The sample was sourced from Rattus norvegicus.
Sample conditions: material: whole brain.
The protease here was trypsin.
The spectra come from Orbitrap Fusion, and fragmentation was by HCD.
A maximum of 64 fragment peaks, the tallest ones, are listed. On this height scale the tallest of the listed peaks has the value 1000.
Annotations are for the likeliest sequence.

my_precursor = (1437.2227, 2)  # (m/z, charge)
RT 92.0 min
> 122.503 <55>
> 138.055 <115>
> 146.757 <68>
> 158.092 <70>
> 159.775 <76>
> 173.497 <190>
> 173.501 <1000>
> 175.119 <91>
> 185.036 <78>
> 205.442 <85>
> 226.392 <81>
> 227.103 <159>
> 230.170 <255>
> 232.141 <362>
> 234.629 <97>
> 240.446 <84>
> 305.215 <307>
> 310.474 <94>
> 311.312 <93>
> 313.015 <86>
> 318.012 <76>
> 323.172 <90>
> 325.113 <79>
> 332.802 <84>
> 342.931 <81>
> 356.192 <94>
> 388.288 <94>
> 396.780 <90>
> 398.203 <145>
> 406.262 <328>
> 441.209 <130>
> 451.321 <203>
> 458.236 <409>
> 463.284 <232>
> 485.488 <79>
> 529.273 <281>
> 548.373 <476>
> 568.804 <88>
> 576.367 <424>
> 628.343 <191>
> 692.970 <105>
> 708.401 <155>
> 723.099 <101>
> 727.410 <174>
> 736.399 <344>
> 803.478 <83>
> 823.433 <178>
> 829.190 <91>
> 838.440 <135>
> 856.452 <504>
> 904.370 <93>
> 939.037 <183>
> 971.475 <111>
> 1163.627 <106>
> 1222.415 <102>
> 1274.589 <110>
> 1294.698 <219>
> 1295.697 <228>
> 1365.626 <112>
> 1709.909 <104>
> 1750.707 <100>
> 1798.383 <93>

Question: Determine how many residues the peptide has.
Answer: 24 residues long.

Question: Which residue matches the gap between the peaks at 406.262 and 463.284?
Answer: The step is 57.022; glycine (G) has residue mass 57.021 and matches it.

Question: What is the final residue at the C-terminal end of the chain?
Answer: Arginine, written R.

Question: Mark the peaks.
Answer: 175.119 (y1 +R), 232.141 (y2 +G), 458.236 (y4 +PE), 529.273 (y5 +A), 628.343 (y6 +V), 727.410 (y7 +V), 856.452 (y8 +E), 971.475 (y9 +D), 1294.698 (y12 +PLL), 1709.909 (y16), 406.262 (b1 +(tmtpro)-T), 463.284 (b2 +G), 576.367 (b3 +L), 736.399 (b4 +C(cam)), 823.433 (b5 +S), 1365.626 (b10), 158.092 (y1-17), 441.209 (y4-17), 838.440 (y8-18), 548.373 (a3), 708.401 (a4), 227.103 (internal-PE), 305.215 (whole tag), 1295.697 (y12 M+1)

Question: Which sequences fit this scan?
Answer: (tmtpro)-TGLC(cam)SPEDNSLTPLLDEVVAPEGR
Confidence in the match: confident

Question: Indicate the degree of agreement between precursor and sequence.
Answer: The m/z calculates to 1437.2297, so the error is -4.9 ppm.

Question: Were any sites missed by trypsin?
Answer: Count: 0.

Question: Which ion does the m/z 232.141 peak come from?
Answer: m/z 232.141: y2, the last 2 residues (GR), charge 1+.